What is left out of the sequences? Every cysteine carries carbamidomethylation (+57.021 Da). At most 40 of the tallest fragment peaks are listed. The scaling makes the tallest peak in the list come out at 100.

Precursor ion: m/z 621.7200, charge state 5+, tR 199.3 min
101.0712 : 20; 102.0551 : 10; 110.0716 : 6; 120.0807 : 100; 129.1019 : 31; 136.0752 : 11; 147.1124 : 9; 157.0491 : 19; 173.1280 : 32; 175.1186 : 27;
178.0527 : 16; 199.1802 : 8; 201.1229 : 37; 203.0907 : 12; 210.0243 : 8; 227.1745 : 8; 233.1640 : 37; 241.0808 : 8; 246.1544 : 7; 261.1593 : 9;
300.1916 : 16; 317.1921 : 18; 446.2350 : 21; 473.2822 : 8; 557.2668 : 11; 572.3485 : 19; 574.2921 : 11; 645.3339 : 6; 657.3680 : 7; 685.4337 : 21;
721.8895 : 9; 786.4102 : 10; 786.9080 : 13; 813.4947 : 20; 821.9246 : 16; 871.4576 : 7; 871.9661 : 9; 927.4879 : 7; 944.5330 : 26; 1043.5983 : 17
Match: FLQEEAEKMKQ[+0.9840]VAEEAARLSVAAQEAAR - 45%; alternatively FLQ[+0.9840]EEAEKMKQVAEEAARLSVAAQEAAR - 40%; alternatively FLQEEAEKMKQVAEEAARLSVAAQEAAR at M+1 - 5%
Source protein: Plectin (PLEC, Q15149)
Residues: 2402-2429
Protein's organism: Homo sapiens
Precursor neutral mass: 3103.564 Da
Labelled peaks (best match):
101.0712	immonium Q
102.0551	immonium E
120.0807	immonium F
173.1280	internal LS-CO
175.1186	y1+
201.1229	internal LS
233.1640	a2+
246.1544	y2+
261.1593	b2+
300.1916	internal LSV
317.1921	y3+
446.2350	y4+
557.2668	y5-NH3+
574.2921	y5+
645.3339	y6+
657.3680	y13++
721.8895	y14++
786.4102	y15++
786.9080	y15++ isotope
821.9246	y16++
871.4576	y17++
871.9661	y17++ isotope

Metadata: Taxon: Homo sapiens. Conditions of this sample: material: peripheral blood mononuclear cells; treatment: inflammatory stimulation; extract: nuclear proteins; method: Q Exactive LC-MS/MS. Proteolysis was carried out with trypsin. Precursors were fragmented using HCD.